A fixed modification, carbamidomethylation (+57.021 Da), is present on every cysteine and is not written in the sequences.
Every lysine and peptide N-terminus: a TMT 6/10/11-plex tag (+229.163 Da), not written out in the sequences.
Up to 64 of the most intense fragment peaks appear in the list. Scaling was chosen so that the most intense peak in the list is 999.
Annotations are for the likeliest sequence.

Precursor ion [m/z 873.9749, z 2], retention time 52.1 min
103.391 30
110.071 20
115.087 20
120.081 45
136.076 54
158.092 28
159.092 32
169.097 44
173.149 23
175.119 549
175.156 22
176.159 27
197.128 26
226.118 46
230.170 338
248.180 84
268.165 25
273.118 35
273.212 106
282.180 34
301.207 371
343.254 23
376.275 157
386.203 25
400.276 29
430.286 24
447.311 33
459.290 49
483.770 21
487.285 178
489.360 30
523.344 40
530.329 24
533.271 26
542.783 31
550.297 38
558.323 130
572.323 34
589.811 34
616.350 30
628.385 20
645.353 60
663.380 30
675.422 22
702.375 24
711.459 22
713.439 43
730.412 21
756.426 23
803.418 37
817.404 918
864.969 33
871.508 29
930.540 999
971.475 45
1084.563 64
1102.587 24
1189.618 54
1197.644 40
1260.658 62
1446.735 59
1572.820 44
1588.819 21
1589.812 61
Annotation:
y1 +R: 175.119
y4 +FLD: 550.297
y5 +I: 663.380
y8 +PGI: 930.540
y10 +GD: 1102.587
y11 +S: 1189.618
y12 +A: 1260.658
y13 +W: 1446.735
b1 +A: 301.207
b2 +W: 487.285
b3 +A: 558.323
b4 +S: 645.353
b5 +G: 702.375
b6 +D: 817.404
b8 +PG: 971.475
b9 +I: 1084.563
b10 +I: 1197.644
b13 +FLD: 1572.820
y1-NH3: 158.092
y2-NH3: 273.118
y3-NH3: 386.203
y4-NH3: 533.271
a1: 273.212
a2: 459.290
a3: 530.329
precursor-H2O++: 864.969
int(PGI): 268.165
immonium F: 120.081
immonium W: 159.092
tag ion: 230.170
Best match: AWASGDPGIIFLDR (near certain, 99%)
Modifications: only the fixed ones | Error: +2.8 ppm | Matched intensity: 79% | Bond coverage: 10 of 13 | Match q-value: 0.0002

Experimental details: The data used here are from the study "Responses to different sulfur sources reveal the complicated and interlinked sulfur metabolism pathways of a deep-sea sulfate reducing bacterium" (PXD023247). Species: Oceanidesulfovibrio marinus. Conditions of this sample: run type: fraction series; strain: CS1; material: cells. Proteins were proteolysed with trypsin. For these measurements the instrument was Q Exactive Plus and fragmentation was done by HCD.